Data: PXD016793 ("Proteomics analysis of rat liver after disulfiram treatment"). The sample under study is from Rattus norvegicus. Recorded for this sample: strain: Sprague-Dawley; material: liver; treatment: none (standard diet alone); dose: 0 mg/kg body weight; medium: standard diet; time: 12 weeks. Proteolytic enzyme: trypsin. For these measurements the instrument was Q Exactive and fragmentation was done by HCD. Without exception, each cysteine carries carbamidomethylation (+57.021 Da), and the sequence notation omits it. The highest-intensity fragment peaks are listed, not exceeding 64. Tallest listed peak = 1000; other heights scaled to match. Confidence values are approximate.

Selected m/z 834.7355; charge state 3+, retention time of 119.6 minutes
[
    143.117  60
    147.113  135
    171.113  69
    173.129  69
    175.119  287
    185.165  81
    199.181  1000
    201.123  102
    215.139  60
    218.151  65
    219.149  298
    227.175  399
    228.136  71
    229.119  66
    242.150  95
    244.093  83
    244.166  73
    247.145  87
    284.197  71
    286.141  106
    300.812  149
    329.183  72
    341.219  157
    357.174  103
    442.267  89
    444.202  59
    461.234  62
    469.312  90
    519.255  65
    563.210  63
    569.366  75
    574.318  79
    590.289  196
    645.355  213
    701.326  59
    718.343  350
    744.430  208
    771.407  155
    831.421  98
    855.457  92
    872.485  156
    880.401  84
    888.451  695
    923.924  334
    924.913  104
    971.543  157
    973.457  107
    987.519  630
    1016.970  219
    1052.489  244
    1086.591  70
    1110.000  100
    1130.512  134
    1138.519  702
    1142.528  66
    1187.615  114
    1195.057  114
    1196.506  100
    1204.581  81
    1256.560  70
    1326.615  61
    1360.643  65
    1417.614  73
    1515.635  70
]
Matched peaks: 175.119 = y1 +R | 519.255 = y4 +NTE | 590.289 = y5 +A | 718.343 = y6 +Q | 831.421 = y7 +I | 888.451 = y8 +G | 987.519 = y9 +V | 1086.591 = y10 +V | 1360.643 = y12 +NC | 880.401 = y15(2+) +FTE(+21.98) | 923.924 = y16(2+) +S | 973.457 = y17(2+) +V | 1016.970 = y18(2+) +S | 1052.489 = y19(2+) +A | 1110.000 = y20(2+) +D | 1138.519 = y21(2+) +G | 1195.057 = y22(2+) +L | 227.175 = b2 +LL | 284.197 = b3 +G | 1142.528 = b11 | 1256.560 = b12 +N | 701.326 = y6-17 | 199.181 = a2 | 143.117 = int LG-28 | 171.113 = int LG | 242.150 = int IQ | 244.093 = int GDA | 286.141 = int LGD | 357.174 = int LGDA
Possible sequences:
  LLGDASVSFTENCVVGIQANTER with a sodium ion in place of a proton (+21.982 Da) (unlocalised) | highly likely
Protein match: Fumarate hydratase, mitochondrial (Fh, P14408)
Position in protein: 419-441
Taxon: Rattus norvegicus